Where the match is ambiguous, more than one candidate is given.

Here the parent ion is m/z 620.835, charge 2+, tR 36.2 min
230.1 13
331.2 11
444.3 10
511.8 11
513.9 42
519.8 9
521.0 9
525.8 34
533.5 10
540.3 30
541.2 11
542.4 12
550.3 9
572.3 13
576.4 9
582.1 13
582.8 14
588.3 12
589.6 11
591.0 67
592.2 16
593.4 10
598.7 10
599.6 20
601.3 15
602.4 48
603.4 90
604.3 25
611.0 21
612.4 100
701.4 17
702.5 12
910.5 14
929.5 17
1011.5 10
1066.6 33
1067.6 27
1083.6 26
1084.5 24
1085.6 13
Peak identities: 540.3 is y4, 910.5 is y7, 331.2 is b1, 444.3 is b2, 572.3 is b3, 701.4 is b4, 929.5 is b6, 1066.6 is b7, 541.2 is y4+i, 1067.6 is b7+i
Putative IDs:
#1 (tmt)-TLQENNHR - 99%
Mods: a TMT 6/10/11-plex tag on the N-terminus
Elemental formula: C48[13C]4H86N17[15N]O17
Share of listed intensity explained: 20%
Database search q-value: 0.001
Precursor neutral mass: 1239.655 Da
Residues the ladder does not order: none

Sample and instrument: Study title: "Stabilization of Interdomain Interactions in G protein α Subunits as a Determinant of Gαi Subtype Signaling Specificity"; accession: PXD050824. The analysed material came from Homo sapiens. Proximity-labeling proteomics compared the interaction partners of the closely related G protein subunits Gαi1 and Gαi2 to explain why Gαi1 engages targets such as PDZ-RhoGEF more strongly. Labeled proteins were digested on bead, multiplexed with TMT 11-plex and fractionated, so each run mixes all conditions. The proteins were cleaved with trypsin. Measured on Orbitrap Fusion (CID). Fragments were measured at unit resolution, so match them within 0.5 m/z.